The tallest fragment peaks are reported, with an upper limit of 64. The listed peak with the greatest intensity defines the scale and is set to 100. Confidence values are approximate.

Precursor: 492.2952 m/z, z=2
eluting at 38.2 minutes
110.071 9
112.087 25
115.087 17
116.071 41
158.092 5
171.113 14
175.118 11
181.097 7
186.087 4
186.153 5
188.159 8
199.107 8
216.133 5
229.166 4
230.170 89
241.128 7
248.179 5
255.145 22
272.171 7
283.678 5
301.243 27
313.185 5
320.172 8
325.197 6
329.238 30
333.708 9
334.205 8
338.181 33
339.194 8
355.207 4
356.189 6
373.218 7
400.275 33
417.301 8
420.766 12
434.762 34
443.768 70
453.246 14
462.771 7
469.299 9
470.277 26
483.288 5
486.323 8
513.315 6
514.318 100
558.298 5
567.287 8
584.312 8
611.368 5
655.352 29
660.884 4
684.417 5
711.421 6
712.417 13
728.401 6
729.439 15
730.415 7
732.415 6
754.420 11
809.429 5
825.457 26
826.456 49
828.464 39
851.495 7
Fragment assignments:
| m/z | ion |
|---|---|
| 116.07 | y1 +P |
| 272.17 | y2 +R |
| 373.22 | y3 +T |
| 584.31 | y5 +NP |
| 655.35 | y6 +A |
| 329.24 | b1 +[TMT6plex]-V |
| 400.28 | b2 +A |
| 514.32 | b3 +N |
| 611.37 | b4 +P |
| 712.42 | b5 +T |
| 434.76 | b6^2 +R |
| 255.15 | y2-17 |
| 355.21 | y3-18 |
| 356.19 | y3-17 |
| 453.25 | y4-17 |
| 567.29 | y5-17 |
| 851.50 | b6-17 |
| 301.24 | a1 |
| 486.32 | a3 |
| 483.29 | p-18^2 |
| 158.09 | int(AN-28) |
| 171.11 | int(PT-28) |
| 181.10 | int(PT-18) |
| 186.09 | int(AN) |
| 199.11 | int(PT) |
| 112.09 | imm. R-17 |
| 230.17 | cleaved tag |
Best candidate: [TMT6plex]-VANPTRP
Est. probability: 99%
Not ruled out: none close
PTMs: a TMT 6/10/11-plex tag on the N-terminus
Molecular formula: C40[13C]4H75N12[15N]O12
Monoisotopic mass: 982.5763 Da
Precursor error: -0.4 ppm
Share of listed intensity explained: 54%
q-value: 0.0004
Source protein: Serpin family D member 1 (SERPIND1, F6R4P6)
Measured neutral mass: 982.576 Da
Stretches of unproven order: none

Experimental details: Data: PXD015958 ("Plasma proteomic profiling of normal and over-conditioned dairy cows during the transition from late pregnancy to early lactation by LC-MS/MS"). Sampled organism(s): Bos taurus. The sample: strain: Holstein; material: blood plasma. Digestion enzyme: trypsin. The instrument in this experiment was Q Exactive Plus.